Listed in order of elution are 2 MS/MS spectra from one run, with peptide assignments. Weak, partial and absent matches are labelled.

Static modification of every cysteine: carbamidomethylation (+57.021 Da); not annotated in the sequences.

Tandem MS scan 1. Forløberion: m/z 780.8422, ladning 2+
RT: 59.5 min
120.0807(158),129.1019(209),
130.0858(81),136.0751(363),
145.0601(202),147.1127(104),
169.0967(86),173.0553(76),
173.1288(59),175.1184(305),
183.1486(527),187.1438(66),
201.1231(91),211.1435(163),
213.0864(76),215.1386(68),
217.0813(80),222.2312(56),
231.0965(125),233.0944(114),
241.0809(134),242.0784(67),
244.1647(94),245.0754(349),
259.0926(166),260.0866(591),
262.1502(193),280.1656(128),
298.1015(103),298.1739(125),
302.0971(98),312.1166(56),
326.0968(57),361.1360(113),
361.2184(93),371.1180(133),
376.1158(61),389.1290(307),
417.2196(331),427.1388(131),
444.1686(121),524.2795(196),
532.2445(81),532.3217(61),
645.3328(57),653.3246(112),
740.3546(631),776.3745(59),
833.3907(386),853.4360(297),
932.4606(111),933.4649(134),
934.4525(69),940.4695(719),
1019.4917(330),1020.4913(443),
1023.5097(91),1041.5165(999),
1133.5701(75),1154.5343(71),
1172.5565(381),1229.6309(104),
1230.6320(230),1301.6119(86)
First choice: SGDEMTSLSEYVSR
Confidence: 99%
Runners-up: n/a
Organism: Mus musculus
Annotation:
  1041.5165 y_9
  940.4695 y_8
  740.3546 y_6
  260.0866 b_3
  1172.5565 y_10
  136.0751 Y immonium
  245.0754 int(DE)
  389.1290 b_4
  175.1184 y_1
  853.4360 y_7
  145.0601 b_2
  524.2795 y_4
  262.1502 y_2
  371.1180 b_4-18
  233.0944 int(MT)
  361.1360 a_4
  653.3246 y_5
  302.0971 int(GDE)
  361.2184 y_3
  201.1231 int(SL)
  1023.5097 y_9-18
  217.0813 int(SE)
  173.0553 int(GD)
  242.0784 b_3-18
  376.1158 int(DEM)
  173.1288 int(SL-28)

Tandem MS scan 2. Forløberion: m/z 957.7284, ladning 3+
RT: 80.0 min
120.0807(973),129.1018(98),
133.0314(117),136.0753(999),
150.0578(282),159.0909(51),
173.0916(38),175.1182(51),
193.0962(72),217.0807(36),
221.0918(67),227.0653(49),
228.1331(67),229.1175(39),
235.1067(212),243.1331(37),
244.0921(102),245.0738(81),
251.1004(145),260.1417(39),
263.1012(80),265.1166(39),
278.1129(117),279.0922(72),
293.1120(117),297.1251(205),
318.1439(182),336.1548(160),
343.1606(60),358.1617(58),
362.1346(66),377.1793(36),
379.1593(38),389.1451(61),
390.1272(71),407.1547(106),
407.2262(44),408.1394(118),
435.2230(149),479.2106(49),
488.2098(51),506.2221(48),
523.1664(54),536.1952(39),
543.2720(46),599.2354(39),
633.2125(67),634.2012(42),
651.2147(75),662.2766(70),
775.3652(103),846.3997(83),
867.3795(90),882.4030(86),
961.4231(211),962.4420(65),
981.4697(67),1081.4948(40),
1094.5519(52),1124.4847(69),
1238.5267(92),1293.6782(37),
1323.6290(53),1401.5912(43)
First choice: ATMKDDLADYGGYEGGYVQDYEDFM[Oxidation] with an M+2 precursor
Confidence: 70%
Runners-up: n/a
Annotation:
  136.0753 Y immonium
  120.0807 F immonium
  961.4231 b_9
  408.1394 int(DYE)
  278.1129 int(YGG)
  407.1547 int(QDY)
  775.3652 b_7
  244.0921 int(EGG)
  1238.5267 b_12
  846.3997 b_8
  390.1272 int(DYE-18)
  662.2766 b_6
  1124.4847 b_10
  343.1606 int(VQD)
  523.1664 int(DYED)
  506.2221 int(YVQD)
  1401.5912 b_13
  536.1952 int(QDYE)
  173.0916 b_2
  377.1793 int(GGYV)

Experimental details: Source species: Mus musculus. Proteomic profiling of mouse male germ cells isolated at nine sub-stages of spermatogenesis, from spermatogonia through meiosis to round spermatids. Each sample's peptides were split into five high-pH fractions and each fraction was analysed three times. Sample details: material: male germ cells; fraction: fraction 1. Proteolysis: trypsin. Recorded with HCD fragmentation (instrument: Q Exactive HF).